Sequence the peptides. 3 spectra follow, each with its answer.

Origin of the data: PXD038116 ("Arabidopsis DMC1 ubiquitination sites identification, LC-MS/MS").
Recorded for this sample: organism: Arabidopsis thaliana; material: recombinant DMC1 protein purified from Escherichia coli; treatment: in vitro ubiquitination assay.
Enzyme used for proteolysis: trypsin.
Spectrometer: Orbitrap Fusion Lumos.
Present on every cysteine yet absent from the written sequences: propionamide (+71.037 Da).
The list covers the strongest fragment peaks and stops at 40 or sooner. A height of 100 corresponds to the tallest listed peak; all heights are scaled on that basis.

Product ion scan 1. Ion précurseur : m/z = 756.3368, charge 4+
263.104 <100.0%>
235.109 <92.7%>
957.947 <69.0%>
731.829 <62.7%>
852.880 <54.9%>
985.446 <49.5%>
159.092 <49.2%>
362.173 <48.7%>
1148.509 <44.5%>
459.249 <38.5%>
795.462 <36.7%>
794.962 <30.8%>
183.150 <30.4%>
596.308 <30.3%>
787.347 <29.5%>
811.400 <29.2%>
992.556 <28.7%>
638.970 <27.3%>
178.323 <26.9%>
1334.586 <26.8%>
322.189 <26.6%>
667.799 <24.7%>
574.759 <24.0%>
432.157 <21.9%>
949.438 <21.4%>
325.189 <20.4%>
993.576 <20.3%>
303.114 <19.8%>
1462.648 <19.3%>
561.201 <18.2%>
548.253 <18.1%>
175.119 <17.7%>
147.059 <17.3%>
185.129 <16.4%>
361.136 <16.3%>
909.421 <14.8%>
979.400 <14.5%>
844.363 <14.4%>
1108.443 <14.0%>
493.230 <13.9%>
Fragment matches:
imm(W)	159.09
y_1	175.12
a_2	235.11
b_2	263.10
int(CQ)	303.11
y_2	322.19
int(PLN)	325.19
int(WC)	361.14
b_3	362.17
int(CQE)	432.16
y_3	459.25
y_7²⁺	493.23
b_4	548.25
int(CQEE)	561.20
y_8²⁺	574.76
y_4	596.31
y_15³⁺	638.97
y_9²⁺	667.80
y_11²⁺	731.83
y_12-NH3²⁺	787.35
y_6	811.40
y_13-NH3²⁺	844.36
y_13²⁺	852.88
y_14²⁺	909.42
y_15-NH3²⁺	949.44
y_15²⁺	957.95
b_7	979.40
y_7	985.45
b_8	1108.44
y_8	1148.51
y_9	1334.59
y_11	1462.65
First choice: DFVWCQEEPLNQGAWYCSQHHFR (99%)
Modified residues: only the fixed ones | Calculated monoisotopic mass: 3021.3075 Da | Precursor neutral mass: 3021.318 Da

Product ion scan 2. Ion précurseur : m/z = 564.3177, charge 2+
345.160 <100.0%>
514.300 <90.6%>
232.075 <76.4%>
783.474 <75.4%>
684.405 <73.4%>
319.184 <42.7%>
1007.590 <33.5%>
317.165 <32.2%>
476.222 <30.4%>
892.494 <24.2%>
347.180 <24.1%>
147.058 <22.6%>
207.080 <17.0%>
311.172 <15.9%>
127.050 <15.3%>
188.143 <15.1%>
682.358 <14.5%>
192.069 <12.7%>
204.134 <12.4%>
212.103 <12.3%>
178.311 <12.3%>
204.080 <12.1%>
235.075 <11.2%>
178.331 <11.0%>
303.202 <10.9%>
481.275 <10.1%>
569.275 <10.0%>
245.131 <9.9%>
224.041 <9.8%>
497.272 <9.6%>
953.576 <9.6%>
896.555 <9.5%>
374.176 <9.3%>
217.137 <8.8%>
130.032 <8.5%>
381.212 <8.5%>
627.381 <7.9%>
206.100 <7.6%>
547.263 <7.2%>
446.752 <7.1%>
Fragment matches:
a_1	147.06
a_2	204.08
y_2	204.13
int(PN)	212.10
b_2	232.08
y_3	303.20
int(PNV)	311.17
a_3	317.17
b_3	345.16
y_5-NH3	497.27
y_5	514.30
y_6	627.38
y_7	684.41
y_8	783.47
y_9	896.56
y_10	953.58
First choice: CGIVGLPNVGK (99%)
Modified residues: only the fixed ones | Calculated monoisotopic mass: 1126.6169 Da | Precursor neutral mass: 1126.621 Da

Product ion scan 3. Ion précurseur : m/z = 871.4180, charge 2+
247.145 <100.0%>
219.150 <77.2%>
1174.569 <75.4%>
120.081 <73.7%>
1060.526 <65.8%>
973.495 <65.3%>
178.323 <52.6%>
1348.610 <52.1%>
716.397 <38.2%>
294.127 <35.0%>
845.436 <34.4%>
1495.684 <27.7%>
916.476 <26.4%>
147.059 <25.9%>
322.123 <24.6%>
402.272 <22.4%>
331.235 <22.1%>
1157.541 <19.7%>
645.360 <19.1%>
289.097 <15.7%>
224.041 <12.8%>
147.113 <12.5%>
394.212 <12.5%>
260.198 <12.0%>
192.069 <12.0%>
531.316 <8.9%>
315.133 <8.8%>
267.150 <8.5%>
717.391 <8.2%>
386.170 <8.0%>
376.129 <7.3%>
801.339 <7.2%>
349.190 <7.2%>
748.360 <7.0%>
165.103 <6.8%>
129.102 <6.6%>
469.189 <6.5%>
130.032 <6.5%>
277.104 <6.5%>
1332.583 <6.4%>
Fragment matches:
imm(F)	120.08
y_1-H2O	129.10
y_1	147.11
a_2	219.15
b_2	247.15
y_2	260.20
int(CN)	289.10
int(FC-CO)	294.13
int(EAN)	315.13
int(FC)	322.12
y_3	331.24
int(CNS)	376.13
int(AEAN)	386.17
b_3	394.21
y_4	402.27
int(FFC)	469.19
y_5	531.32
y_6	645.36
y_7	716.40
y_14²⁺	748.36
y_8	845.44
y_9	916.48
y_10	973.50
y_11	1060.53
y_12-NH3	1157.54
y_12	1174.57
y_13	1348.61
y_14	1495.68
First choice: VFFCNSGAEANEAALK (99%)
Modified residues: only the fixed ones | Calculated monoisotopic mass: 1740.8141 Da | Precursor neutral mass: 1740.821 Da